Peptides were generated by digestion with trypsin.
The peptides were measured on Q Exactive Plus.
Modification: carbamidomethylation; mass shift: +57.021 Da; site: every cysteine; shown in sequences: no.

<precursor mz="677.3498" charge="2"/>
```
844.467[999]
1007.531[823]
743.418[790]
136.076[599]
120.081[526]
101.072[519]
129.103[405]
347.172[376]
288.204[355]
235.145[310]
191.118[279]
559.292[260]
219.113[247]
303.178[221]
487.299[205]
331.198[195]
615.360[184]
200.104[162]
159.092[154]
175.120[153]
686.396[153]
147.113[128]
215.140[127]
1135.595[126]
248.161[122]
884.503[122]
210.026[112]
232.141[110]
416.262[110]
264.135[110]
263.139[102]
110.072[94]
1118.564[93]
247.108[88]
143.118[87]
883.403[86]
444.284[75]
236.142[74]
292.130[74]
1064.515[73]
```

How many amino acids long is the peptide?
Residues: 13.

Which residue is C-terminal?
That is arginine (R).

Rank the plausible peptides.
FAQYTGAQAIAGR (99%)

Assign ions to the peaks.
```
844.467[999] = y9
1007.531[823] = y10
743.418[790] = y8
136.076[599] = immonium Y
120.081[526] = immonium F
101.072[519] = immonium Q
129.103[405] = none
347.172[376] = b3
288.204[355] = none
235.145[310] = none
191.118[279] = a2
559.292[260] = y11-H2O++
219.113[247] = b2
303.178[221] = y3
487.299[205] = y5
331.198[195] = none
615.360[184] = y6
200.104[162] = int AQ
159.092[154] = none
175.120[153] = y1
686.396[153] = y7
147.113[128] = none
215.140[127] = none
1135.595[126] = y11
248.161[122] = none
884.503[122] = none
210.026[112] = none
232.141[110] = y2
416.262[110] = y4
264.135[110] = int QY-CO
263.139[102] = none
110.072[94] = none
1118.564[93] = y11-NH3
247.108[88] = none
143.118[87] = none
883.403[86] = none
444.284[75] = none
236.142[74] = none
292.130[74] = int QY
1064.515[73] = none
```